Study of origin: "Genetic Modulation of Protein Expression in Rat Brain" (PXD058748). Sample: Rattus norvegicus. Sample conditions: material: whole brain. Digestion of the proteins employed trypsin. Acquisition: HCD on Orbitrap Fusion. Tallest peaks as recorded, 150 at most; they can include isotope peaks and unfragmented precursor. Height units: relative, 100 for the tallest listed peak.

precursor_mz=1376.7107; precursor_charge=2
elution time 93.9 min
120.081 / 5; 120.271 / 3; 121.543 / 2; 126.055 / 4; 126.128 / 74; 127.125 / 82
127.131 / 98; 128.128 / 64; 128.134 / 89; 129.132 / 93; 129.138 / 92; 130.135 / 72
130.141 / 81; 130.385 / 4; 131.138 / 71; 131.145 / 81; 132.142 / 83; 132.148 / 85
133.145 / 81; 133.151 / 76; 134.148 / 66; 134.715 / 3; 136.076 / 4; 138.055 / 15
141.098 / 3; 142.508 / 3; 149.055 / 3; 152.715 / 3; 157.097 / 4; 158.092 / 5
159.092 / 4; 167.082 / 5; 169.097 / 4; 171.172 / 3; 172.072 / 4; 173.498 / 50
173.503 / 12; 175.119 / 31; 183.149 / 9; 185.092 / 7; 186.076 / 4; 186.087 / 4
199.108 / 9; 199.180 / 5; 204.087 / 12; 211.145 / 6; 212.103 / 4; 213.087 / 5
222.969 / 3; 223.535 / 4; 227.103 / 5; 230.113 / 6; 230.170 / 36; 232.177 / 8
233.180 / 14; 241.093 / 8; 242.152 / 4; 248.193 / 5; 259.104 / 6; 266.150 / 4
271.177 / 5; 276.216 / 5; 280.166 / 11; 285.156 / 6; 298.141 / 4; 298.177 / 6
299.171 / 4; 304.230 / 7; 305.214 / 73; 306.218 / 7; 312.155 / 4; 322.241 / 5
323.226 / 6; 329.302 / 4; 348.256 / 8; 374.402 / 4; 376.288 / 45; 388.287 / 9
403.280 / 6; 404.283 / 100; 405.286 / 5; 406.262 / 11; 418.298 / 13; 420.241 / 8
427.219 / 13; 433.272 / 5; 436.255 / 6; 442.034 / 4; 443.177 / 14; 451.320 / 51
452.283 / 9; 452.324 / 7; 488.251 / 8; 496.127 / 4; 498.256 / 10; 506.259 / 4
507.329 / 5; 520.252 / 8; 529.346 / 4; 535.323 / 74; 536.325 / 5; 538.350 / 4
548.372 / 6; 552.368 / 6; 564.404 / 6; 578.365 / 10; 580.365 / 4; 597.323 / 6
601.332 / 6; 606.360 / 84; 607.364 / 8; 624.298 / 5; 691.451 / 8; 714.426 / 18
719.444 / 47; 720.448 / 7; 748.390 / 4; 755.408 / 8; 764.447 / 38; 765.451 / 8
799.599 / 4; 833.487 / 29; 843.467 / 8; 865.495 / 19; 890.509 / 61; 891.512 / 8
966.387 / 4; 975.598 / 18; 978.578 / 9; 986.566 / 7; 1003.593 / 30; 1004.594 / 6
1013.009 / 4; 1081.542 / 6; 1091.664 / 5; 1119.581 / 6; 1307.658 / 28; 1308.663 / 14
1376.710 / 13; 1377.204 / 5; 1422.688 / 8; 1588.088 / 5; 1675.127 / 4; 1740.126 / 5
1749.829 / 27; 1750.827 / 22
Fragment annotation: 175.12 = y1, 529.35 = y4, 714.43 = y6, 843.47 = y7, 1119.58 = y9, 1307.66 = y11, 1422.69 = y12, 1749.83 = y15, 404.28 = b1, 535.32 = b2, 606.36 = b3, 719.44 = b4, 833.49 = b5, 890.51 = b6, 1003.59 = b7, 158.09 = y1-NH3, 271.18 = y2-NH3, 986.57 = b7-NH3, 376.29 = a1, 507.33 = a2, 578.37 = a3, 691.45 = a4, 975.60 = a7, 1376.71 = p²⁺, 172.07 = int NG, 183.15 = int IP-CO, 186.09 = int AN, 199.11 = int PT, 211.15 = int IP, 242.15 = int QL, 285.16 = int ING, 299.17 = int AIN, 443.18 = int PTED, 120.08 = imm F, 305.21 = intact tag, 126.13 = reporter ion, 127.13 = reporter ion, 127.13 = reporter ion, 128.13 = reporter ion, 128.13 = reporter ion, 129.13 = reporter ion, 129.14 = reporter ion, 130.14 = reporter ion, 130.14 = reporter ion, 131.14 = reporter ion, 131.15 = reporter ion, 132.14 = reporter ion, 132.15 = reporter ion, 133.15 = reporter ion, 133.15 = reporter ion, 134.15 = reporter ion, 306.22 = intact tag+i, 405.29 = b1+i, 536.33 = b2+i, 607.36 = b3+i, 720.45 = b4+i, 891.51 = b6+i, 1004.59 = b7+i, 1308.66 = y11+i, 1377.20 = p²⁺+i, 1750.83 = y15+i
Suggested sequence: (+304.21)-VMAINGIPTEDSTFEEANQLLR
P(correct): 99%
Modifications: a TMTpro tag on the N-terminus; Formula: C113[13C]7H195N29[15N]2O40S; Calculated monoisotopic mass: 2751.4074 Da; Precursor error: -0.2 ppm; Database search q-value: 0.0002